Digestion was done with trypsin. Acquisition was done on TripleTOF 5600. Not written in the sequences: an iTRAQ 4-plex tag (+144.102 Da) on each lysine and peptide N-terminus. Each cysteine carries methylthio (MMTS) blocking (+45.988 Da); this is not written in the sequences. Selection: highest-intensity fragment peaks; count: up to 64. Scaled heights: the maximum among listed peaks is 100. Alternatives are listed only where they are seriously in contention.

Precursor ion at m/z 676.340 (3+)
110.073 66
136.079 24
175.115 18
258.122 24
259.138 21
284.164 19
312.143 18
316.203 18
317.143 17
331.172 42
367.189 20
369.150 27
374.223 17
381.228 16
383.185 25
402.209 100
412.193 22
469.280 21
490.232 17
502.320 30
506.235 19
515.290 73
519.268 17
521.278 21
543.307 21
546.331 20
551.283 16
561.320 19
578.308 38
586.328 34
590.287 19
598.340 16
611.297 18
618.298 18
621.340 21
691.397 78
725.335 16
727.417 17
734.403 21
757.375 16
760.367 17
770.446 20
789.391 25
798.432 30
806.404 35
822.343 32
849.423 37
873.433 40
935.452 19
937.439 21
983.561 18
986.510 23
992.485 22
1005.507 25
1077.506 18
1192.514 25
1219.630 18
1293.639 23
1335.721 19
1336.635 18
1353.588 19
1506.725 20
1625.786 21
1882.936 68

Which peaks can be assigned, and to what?
y5 521.28, y6 578.31, y7 691.40, y8 806.40, y16 1625.79, b2 331.17, b3 402.21, b4 515.29, b5 586.33, b11^2 611.30, b12 1336.64, b14 1506.73, b15^2 789.39, a3 374.22, imm. Y 136.08

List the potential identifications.
GEALASGGRYDDIGAAFGR - 0.99

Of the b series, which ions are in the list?
b2, b3, b4, b5, b11, b12, b14 and b15.

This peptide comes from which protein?
ATP phosphoribosyltransferase regulatory subunit (hisZ, A0A2W1KQ99), residues 293 to 311.

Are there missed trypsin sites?
n = 1; after R9.